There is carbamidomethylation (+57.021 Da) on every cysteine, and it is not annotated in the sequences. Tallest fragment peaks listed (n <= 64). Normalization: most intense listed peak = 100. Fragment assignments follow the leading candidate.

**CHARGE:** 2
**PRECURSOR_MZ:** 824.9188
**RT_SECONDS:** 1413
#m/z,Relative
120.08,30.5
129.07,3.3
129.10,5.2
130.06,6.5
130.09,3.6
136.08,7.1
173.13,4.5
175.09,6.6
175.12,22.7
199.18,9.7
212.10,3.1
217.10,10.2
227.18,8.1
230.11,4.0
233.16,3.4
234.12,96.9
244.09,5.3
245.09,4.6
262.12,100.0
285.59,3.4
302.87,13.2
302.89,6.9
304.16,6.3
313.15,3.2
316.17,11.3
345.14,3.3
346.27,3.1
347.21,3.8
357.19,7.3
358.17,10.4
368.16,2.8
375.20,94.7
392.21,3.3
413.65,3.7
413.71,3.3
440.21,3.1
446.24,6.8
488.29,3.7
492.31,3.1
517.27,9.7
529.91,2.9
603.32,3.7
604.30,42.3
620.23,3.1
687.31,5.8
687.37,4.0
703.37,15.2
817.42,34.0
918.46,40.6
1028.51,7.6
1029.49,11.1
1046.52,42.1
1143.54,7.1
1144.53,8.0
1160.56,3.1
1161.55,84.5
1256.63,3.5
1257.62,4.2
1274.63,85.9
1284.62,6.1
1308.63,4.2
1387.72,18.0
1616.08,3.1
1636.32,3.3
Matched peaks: y1 +R (175.12), y2 +Q[Deamidated] (304.16), y4 +AA (446.24), y5 +A (517.27), y6 +S (604.30), y7 +V (703.37), y8 +N (817.42), y9 +T (918.46), y10 +Q (1046.52), y11 +D (1161.55), y13 +IL (1387.72), b2 +NF (262.12), b3 +I (375.20), b4 +L (488.29), b5 +D (603.32), b12 (1274.63), y10-NH3 (1029.49), y11-H2O (1143.54), y11-NH3 (1144.53), b2-NH3 (245.09), b3-H2O (357.19), b3-NH3 (358.17), b9-NH3 (1028.51), b12-H2O (1256.63), b12-NH3 (1257.62), a2 (234.12), a3 (347.21), int(IL-CO) (199.18), int(QT-H2O) (212.10), int(IL) (227.18), int(QT) (230.11), int(DQ) (244.09), int(DQT) (345.14), immonium F (120.08)
Possible peptides:
#1 NFILDQTNVSAAAQ[Deamidated]R | 50%
#2 anything else | 50%

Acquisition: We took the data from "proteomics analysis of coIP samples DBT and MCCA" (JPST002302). The sample originates from Mus musculus. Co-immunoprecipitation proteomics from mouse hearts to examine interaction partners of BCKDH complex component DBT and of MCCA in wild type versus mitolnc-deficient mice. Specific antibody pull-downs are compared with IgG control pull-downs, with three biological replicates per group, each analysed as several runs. Experimental condition: genotype: wild type; treatment: IgG control pull-down. The sample was digested using trypsin. MS/MS on Q Exactive, fragmentation by HCD.